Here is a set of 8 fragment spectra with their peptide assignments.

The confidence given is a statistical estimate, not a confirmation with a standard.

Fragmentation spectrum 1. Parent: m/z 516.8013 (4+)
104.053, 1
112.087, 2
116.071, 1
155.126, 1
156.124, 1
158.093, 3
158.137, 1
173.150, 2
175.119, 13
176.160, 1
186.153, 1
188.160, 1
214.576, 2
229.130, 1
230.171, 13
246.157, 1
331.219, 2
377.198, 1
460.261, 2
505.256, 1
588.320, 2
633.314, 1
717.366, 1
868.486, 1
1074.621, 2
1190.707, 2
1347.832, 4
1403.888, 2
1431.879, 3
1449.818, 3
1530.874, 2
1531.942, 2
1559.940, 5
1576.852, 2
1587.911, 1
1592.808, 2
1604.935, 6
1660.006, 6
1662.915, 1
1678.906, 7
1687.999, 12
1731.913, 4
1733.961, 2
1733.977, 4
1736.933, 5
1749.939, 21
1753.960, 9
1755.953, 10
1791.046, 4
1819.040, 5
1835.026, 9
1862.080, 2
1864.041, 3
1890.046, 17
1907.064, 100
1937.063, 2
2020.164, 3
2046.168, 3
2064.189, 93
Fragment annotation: 2064.189 parent+; 230.171 cleaved tag; 175.119 y1+; 1687.999 b9+; 1604.935 y10+; 1660.006 a9+; 1819.040 b10+; 1559.940 b8+; 1347.832 y7+; 1733.977 y11+; 1791.046 a10+; 1431.879 b7+; 158.093 y1-NH3+; 1531.942 a8+; 331.219 b1+; 460.261 b2+; 112.087 immonium R-NH3; 1530.874 y9-NH3+; 588.320 b4+; 1403.888 a7+; 1074.621 b6+; 1587.911 y10-NH3+; 717.366 b5+; 377.198 y3+; 505.256 y4+; 633.314 y5+; 229.130 y2-NH3+; 246.157 y2+; 104.053 immonium M
Rank 1: [+229.1629]-TEGAEK[+229.1629]K[+229.1629]QQMAR
Probability correct: 99%
Also possible: none close
Cleavages seen: 10 of 11; Order not fixed by the main ion series: G3-A4

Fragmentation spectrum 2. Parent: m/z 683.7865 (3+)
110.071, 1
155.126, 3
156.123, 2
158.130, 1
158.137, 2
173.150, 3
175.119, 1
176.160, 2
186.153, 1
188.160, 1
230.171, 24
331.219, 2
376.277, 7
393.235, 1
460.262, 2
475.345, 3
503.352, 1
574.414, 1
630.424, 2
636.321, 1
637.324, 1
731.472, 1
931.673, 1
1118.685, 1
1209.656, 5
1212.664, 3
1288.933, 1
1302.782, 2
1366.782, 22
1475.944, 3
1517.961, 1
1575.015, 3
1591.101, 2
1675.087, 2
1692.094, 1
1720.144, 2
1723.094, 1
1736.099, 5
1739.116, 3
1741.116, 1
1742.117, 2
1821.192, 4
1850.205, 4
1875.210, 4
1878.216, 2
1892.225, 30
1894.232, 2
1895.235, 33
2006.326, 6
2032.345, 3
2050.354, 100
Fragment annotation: 230.171 cleaved tag; 376.277 y1+; 1475.944 b7+; 475.345 y2+; 1575.015 b8+; 460.262 b2+; 331.219 b1+; 1288.933 y5+; 931.673 y4+; 574.414 y3+; 1118.685 b6+
Rank 1: [+229.1629]-TETTVK[+229.1629]K[+229.1629]VVK[+229.1629]
Probability correct: 90%
Also possible: none close
Cleavages seen: 7 of 9; Order not fixed by the main ion series: T3-V5

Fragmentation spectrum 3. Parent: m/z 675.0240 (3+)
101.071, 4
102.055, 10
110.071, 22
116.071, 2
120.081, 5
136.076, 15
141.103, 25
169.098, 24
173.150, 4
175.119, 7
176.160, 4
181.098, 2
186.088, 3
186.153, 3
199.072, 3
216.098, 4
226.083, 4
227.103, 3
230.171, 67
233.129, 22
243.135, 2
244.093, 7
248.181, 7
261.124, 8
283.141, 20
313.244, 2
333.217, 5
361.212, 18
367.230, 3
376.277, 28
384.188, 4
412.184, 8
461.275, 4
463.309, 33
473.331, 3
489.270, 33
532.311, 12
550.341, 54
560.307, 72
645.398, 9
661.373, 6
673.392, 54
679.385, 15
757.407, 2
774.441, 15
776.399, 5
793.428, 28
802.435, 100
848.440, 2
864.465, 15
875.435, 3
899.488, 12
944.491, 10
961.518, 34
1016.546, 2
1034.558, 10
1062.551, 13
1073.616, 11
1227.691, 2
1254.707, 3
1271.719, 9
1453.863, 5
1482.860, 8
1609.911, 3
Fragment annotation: 802.435 b5+; 560.307 b3+; 230.171 cleaved tag; 550.341 y3+; 673.392 b4+; 961.518 y7+; 463.309 y2+; 489.270 b2+; 793.428 y5+; 376.277 y1+; 141.103 PA-CO internal; 169.098 PA internal; 233.129 PY-CO internal; 283.141 PAN internal; 361.212 b1+; 864.465 y6+; 136.076 immonium Y; 679.385 y4+; 774.441 a5+; 1062.551 b7+; 899.488 b6+; 532.311 a3+; 944.491 y7-NH3+; 1034.558 a7+; 102.055 immonium E; 645.398 a4+; 261.124 PY internal; 412.184 PANE internal; 244.093 NE internal; 661.373 y4-H2O+; 776.399 y5-NH3+; 333.217 a1+; 101.071 immonium Q; 216.098 NE-CO internal; 226.083 NE-H2O internal; 461.275 a2+; 227.103 EP internal; 186.088 AN internal; 243.135 LE internal
Rank 1: [+229.1629]-MQALEPYPANESSK[+229.1629]
Probability correct: 99%
Also possible: none close
Cleavages seen: 13 of 13; Order not fixed by the main ion series: none

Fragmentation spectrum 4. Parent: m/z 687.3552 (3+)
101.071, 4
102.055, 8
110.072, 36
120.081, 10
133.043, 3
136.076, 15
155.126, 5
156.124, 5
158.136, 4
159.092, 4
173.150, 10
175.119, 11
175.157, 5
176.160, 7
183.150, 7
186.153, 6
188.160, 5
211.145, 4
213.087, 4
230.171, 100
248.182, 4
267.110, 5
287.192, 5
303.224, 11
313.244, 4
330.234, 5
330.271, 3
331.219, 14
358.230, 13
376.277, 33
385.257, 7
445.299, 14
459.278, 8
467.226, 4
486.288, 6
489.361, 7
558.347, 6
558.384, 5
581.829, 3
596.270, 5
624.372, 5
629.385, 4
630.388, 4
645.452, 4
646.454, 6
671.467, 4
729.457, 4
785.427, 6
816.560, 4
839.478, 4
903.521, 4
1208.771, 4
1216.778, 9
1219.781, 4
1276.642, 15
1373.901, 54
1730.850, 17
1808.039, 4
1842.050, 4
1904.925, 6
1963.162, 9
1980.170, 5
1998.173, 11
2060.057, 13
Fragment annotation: 230.171 cleaved tag; 376.277 y1+; 136.076 immonium Y; 331.219 b1+; 2060.057 parent+; 303.224 a1+; 120.081 immonium F; 102.055 immonium E; 785.427 b5+; 839.478 y4+; 133.043 immonium C(cam)
Rank 1: [+229.1629]-TPLEDYSGEC[+57.0215]FRK[+229.1629]
Probability correct: 90%
Also possible: none close
Cleavages seen: 4 of 12; Order not fixed by the main ion series: P2-D5, Y6-E9, C10-R12

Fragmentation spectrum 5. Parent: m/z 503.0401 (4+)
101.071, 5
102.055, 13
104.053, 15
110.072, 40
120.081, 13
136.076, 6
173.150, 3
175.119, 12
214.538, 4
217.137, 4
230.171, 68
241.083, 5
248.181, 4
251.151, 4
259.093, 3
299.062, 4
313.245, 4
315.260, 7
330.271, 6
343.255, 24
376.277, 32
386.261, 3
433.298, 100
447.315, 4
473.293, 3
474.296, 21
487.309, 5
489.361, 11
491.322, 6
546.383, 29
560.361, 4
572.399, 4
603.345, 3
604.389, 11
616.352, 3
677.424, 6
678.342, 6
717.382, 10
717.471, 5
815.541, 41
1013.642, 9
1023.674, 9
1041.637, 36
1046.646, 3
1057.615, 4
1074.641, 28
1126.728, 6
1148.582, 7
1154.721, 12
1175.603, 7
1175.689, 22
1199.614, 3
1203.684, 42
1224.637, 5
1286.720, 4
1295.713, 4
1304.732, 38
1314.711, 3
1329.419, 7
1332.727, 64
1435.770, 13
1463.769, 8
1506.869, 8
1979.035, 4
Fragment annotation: 433.298 y2+; 230.171 cleaved tag; 1332.727 b7+; 1203.684 b6+; 1304.732 a7+; 376.277 y1+; 546.383 y3+; 1074.641 b5+; 343.255 b1+; 1175.689 a6+; 474.296 b2+; 104.053 immonium M; 102.055 immonium E; 1435.770 a8+; 717.382 b4+; 1463.769 b8+; 315.260 a1+; 677.424 y4+; 487.309 K[+229.1629]E internal; 241.083 EE-H2O internal; 101.071 immonium Q; 1057.615 b5-NH3+; 1314.711 b7-H2O+; 616.352 K[+229.1629]EE internal; 473.293 DK[+229.1629] internal; 259.093 EE internal; 1046.646 a5+
Rank 1: [+229.1629]-LMQDK[+229.1629]EEMIGK[+229.1629]
Probability correct: 99%
Also possible: none close
Cleavages seen: 9 of 10; Order not fixed by the main ion series: Q3-D4

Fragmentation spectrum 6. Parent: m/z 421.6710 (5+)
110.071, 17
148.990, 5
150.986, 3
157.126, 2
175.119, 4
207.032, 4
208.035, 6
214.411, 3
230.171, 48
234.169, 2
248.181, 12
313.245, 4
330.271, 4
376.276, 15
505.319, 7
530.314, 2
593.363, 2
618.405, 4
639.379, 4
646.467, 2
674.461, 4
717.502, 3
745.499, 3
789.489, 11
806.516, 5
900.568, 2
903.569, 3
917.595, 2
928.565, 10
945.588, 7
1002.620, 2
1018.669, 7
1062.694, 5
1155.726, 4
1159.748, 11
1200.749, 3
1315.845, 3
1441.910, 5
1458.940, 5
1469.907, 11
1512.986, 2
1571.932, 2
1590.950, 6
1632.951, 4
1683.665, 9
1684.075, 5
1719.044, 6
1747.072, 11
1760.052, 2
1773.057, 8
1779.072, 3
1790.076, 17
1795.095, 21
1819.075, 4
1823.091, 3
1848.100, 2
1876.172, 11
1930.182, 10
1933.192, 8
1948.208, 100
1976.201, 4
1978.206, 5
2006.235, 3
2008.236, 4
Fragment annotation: 230.171 cleaved tag; 376.276 y1+; 789.489 b3+; 1469.907 b7-NH3+; 1159.748 y6+; 928.565 b4-NH3+; 945.588 b4+; 505.319 y2+; 1062.694 y5+; 618.405 y3+; 674.461 b2+; 1315.845 y7+; 917.595 a4+; 646.467 a2+
Rank 1: [+229.1629]-SK[+229.1629]DRPSK[+229.1629]LEK[+229.1629]
Probability correct: 99%
Also possible: none close
Cleavages seen: 7 of 9; Order not fixed by the main ion series: S1-K2, S6-K7

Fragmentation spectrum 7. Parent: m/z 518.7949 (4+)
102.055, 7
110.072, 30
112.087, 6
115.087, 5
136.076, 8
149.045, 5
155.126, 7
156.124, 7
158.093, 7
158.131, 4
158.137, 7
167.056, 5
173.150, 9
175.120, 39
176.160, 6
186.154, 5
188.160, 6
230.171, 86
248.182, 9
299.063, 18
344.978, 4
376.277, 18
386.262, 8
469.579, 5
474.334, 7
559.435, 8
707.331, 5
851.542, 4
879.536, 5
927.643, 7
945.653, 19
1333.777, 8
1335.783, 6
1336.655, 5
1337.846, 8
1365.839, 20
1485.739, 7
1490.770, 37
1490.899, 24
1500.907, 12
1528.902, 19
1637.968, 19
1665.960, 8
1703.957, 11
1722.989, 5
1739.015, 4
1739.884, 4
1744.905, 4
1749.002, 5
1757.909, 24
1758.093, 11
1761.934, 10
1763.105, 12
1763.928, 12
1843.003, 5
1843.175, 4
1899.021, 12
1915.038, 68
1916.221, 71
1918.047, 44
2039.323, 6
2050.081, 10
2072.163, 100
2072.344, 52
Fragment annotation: 2072.163 parent+; 230.171 cleaved tag; 175.120 y1+; 110.072 immonium H; 1365.839 b5+; 1637.968 a7+; 1528.902 b6+; 1500.907 a6+; 136.076 immonium Y; 1337.846 a5+; 1665.960 b7+; 559.435 a1+; 102.055 immonium E; 158.093 y1-NH3+; 1485.739 y9+; 112.087 immonium R-NH3; 1749.002 b8-H2O+; 707.331 y5+; 879.536 b3+; 851.542 a3+
Rank 1: [+229.1629]-K[+229.1629]YEK[+229.1629]EYHTMR
Probability correct: 99%
Also possible: none close
Cleavages seen: 6 of 9; Order not fixed by the main ion series: Y2-E3, K4-E5, T8-M9

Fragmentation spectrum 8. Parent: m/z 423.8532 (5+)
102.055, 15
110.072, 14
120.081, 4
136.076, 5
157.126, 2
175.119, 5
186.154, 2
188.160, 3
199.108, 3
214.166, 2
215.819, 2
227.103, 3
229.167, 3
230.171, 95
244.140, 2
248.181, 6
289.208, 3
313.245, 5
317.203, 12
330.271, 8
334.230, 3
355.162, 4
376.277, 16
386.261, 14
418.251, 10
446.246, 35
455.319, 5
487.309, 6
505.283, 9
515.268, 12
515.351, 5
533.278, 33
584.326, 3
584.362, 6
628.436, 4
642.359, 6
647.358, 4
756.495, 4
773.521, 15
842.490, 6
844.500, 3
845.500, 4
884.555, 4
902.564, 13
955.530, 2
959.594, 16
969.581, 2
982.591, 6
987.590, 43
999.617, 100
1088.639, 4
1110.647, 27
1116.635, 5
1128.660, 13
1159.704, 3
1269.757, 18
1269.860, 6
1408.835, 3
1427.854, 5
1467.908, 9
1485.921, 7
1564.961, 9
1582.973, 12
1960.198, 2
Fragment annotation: 999.617 y6+; 230.171 cleaved tag; 987.590 b5+; 446.246 b2+; 533.278 b3+; 1110.647 y7-H2O+; 959.594 a5+; 376.277 y1+; 773.521 y4+; 102.055 immonium E; 1128.660 y7+; 902.564 y5+; 515.268 b3-H2O+; 1582.973 y9+; 317.203 b1+; 418.251 a2+; 505.283 a3+; 1564.961 y9-H2O+; 1467.908 y8-H2O+; 1485.921 y8+; 487.309 K[+229.1629]E internal; 982.591 y6-NH3+; 584.362 PK[+229.1629]E internal; 455.319 PK[+229.1629] internal; 1116.635 b6+; 515.351 y2-NH3+; 884.555 y5-H2O+; 1088.639 a6+; 355.162 PEQ internal; 628.436 y3-NH3+; 756.495 y4-NH3+; 227.103 EP internal; 289.208 a1+; 199.108 EP-CO internal; 969.581 b5-H2O+
Rank 1: [+229.1629]-SESPK[+229.1629]EPEQLRK[+229.1629]
Probability correct: 99%
Also possible: none close
Cleavages seen: 9 of 11; Order not fixed by the main ion series: Q9-R11

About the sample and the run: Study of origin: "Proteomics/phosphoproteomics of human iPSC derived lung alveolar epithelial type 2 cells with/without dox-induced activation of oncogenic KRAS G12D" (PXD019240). Sampled organism(s): Homo sapiens. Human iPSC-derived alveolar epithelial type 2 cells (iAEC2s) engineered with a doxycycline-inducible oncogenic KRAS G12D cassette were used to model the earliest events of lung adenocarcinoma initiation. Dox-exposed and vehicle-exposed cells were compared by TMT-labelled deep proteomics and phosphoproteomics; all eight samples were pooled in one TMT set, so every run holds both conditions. Cleavage enzyme: trypsin. The spectra were recorded on Q Exactive HF-X. Fragment m/z values are singly charged equivalents where a charge could be assigned, and as recorded otherwise.